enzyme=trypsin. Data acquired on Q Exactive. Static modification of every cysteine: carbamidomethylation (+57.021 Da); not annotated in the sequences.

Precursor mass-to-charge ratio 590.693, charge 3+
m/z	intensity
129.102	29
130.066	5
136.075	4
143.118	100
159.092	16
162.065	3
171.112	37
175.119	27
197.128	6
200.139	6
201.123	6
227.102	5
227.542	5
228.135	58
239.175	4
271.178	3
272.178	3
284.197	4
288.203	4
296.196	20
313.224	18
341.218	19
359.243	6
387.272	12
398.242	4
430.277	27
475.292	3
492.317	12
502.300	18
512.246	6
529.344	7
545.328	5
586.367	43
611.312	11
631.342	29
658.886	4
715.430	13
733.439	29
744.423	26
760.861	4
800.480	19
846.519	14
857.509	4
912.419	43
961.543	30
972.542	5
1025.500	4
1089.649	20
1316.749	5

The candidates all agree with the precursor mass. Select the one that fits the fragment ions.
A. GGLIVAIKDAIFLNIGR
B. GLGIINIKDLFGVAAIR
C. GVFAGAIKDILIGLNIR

Answer: B (GLGIINIKDLFGVAAIR).

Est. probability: 99%
Peak identities:
* 143.118 = a2
* 228.135 = b3
* 586.367 = y6
* 171.112 = b2
* 961.543 = y9
* 733.439 = y7
* 175.119 = y1
* 430.277 = y4
* 1089.649 = y10
* 800.480 = y15++
* 341.218 = b4
* 313.224 = a4
* 846.519 = y8
* 715.430 = y13++
* 529.344 = y5
* 359.243 = y3
* 200.139 = a3
* 545.328 = y10++
* 1316.749 = y12
* 658.886 = y12++
* 284.197 = int LGI
* 398.242 = int GIIN
* 288.203 = y2
* 271.178 = y2-NH3
Apparently also in the isolation window: ERPEVWDILEDVIR/3 at m/z 590.31, with y3 387.272, y4 502.300, b4 512.246, b5 611.312, y5 631.342, y6 744.423, y7 857.509, b7 912.419, y8 972.542, b8 1025.500